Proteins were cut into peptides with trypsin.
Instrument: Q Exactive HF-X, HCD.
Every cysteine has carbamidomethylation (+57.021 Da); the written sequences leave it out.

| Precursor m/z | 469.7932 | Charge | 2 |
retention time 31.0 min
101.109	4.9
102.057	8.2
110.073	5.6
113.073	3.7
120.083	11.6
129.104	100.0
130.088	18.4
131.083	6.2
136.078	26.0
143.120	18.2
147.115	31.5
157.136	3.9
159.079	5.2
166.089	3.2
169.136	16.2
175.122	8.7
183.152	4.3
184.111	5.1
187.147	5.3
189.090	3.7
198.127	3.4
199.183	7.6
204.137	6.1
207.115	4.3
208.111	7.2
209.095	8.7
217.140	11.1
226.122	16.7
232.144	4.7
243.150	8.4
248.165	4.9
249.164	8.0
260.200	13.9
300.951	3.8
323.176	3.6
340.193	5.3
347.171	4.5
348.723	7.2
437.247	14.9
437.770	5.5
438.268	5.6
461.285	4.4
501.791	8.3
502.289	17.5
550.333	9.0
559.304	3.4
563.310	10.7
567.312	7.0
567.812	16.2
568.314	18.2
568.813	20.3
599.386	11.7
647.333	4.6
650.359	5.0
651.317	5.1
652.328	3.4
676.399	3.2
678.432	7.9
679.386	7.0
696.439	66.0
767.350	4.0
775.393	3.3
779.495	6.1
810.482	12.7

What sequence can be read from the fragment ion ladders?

The precursor has m/z 469.7932 and charge 2+, which gives a neutral mass of 937.572 Da.

y ladder from the C-terminus, baseline water + proton = 19.018:
y1 147.115: +128.097 = K
y2 260.200: +113.085 = L/I
y? 599.386: +339.186 = an open gap
y? 696.439: +97.053 = P
y? 810.482: +114.043 = N
Intact peptide (MH+) less the final y ion: 128.10 = K

b ladder (N-terminus first), start = proton (1.007):
b2 243.150: +242.143 = a mass that would fit E + L/I, or K + N
b? 679.386: +436.236 = an open gap
Interval from the last b ion to the full peptide (MH+ less H2O): 241.18 = a mass that would fit K + L/I

These steps get as far as KNP[gap 339.186]LK, leaving the gaps open. L = Leu or Ile.

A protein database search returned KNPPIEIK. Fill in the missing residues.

PIE accounts for the 339.186 gap (calc. 339.179).
Calculated mass 937.560 Da; observed 937.572 Da.

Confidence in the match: high
Fragment matches:
m/z 101.109: a1
m/z 102.057: immonium E
m/z 129.104: y1-H2O
m/z 130.088: y1-NH3
m/z 147.115: y1
m/z 226.122: b2-NH3
m/z 243.150: b2
m/z 260.200: y2
m/z 323.176: b3-NH3
m/z 340.193: b6²⁺
m/z 348.723: y6²⁺
m/z 437.247: internal-PPIE
m/z 461.285: parent-NH3²⁺
m/z 550.333: internal-PPIEI
m/z 599.386: y5
m/z 678.432: y6-H2O
m/z 679.386: b6
m/z 696.439: y6
m/z 810.482: y7